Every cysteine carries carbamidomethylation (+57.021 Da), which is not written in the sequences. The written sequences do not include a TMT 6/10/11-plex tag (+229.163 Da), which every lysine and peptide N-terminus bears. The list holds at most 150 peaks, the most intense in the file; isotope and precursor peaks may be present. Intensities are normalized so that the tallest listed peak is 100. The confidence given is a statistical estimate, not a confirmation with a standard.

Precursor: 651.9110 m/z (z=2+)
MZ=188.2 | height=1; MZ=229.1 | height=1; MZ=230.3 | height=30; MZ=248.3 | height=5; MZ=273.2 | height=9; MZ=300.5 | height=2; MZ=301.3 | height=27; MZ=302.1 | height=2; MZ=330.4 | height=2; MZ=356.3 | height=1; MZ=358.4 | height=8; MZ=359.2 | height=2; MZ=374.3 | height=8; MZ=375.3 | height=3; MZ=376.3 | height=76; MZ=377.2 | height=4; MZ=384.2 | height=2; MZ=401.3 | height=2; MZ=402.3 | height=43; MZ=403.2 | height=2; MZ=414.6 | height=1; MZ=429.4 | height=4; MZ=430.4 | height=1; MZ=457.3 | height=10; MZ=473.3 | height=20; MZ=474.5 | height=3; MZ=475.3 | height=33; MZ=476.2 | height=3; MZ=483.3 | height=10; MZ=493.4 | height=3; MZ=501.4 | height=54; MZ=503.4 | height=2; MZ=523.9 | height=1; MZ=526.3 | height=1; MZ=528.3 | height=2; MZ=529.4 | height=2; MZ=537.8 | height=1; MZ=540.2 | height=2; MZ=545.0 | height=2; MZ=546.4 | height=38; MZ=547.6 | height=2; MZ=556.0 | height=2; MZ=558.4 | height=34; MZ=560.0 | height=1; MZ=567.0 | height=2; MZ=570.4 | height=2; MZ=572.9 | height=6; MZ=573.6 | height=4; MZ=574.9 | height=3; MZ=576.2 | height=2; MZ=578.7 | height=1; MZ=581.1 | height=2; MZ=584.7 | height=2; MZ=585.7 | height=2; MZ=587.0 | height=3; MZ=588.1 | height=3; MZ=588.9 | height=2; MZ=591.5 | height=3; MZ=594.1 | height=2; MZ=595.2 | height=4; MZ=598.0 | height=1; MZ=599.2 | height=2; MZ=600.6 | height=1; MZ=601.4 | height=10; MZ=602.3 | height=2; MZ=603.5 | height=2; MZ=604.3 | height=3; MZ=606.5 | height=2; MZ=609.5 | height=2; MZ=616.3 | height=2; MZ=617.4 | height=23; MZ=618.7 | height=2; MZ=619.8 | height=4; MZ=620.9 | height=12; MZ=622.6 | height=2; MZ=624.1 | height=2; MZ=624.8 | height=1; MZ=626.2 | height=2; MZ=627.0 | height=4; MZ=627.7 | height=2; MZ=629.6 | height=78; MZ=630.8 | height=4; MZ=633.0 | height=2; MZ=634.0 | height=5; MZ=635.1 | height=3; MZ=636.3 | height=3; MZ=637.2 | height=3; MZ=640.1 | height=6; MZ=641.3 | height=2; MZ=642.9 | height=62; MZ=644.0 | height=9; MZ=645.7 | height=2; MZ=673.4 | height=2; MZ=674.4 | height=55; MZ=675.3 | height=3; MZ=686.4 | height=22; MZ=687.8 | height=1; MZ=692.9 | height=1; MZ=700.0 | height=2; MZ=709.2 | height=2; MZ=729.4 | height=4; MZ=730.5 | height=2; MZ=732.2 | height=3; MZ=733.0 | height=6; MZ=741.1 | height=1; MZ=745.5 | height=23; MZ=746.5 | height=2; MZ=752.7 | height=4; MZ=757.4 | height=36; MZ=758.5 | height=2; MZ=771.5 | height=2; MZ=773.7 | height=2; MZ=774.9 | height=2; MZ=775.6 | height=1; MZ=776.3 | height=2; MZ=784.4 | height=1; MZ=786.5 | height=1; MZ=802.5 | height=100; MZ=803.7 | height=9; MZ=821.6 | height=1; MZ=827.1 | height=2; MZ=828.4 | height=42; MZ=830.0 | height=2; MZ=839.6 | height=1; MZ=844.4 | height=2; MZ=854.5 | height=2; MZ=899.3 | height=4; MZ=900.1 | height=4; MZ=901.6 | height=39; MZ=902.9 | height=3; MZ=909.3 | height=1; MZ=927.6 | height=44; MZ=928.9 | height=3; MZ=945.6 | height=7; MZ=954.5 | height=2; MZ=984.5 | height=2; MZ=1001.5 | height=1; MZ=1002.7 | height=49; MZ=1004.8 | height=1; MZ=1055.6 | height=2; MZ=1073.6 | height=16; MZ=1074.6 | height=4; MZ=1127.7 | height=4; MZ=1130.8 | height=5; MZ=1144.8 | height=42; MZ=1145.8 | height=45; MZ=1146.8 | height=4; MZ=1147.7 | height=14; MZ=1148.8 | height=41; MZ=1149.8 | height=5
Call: ATVGAGAAVK
ID confidence: firm, 99%
Mods: only the fixed ones
Matched intensity: 63%
Cleavages seen: 9 of 9
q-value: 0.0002
Annotation: 273.2: a1, 301.3: b1, 358.4: y1-H2O, 374.3: a2, 376.3: y1, 377.2: y1 13C, 384.2: b2-H2O, 402.3: b2, 403.2: b2 13C, 457.3: y2-H2O, 473.3: a3, 475.3: y2, 476.2: y2 13C, 483.3: b3-H2O, 501.4: b3, 546.4: y3, 547.6: y3 13C, 558.4: b4, 601.4: a5, 617.4: y4, 642.9: precursor-H2O++, 674.4: y5, 675.3: y5 13C, 686.4: b6, 729.4: a7, 745.5: y6, 746.5: y6 13C, 757.4: b7, 758.5: b7 13C, 802.5: y7, 803.7: y7 13C, 828.4: b8, 901.6: y8, 927.6: b9, 984.5: y9-H2O, 1002.7: y9

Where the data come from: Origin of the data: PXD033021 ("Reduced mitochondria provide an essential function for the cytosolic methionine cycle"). Material from Paratrimastix pyriformis was analysed. Conditions of this sample: material: cells; tmt channels: differential centrifugation subcellular fractions (LOPIT). Cleaved with trypsin. The spectra come from Orbitrap Fusion, and fragmentation was by CID. Low-resolution MS/MS; allow 0.5 m/z on fragment masses.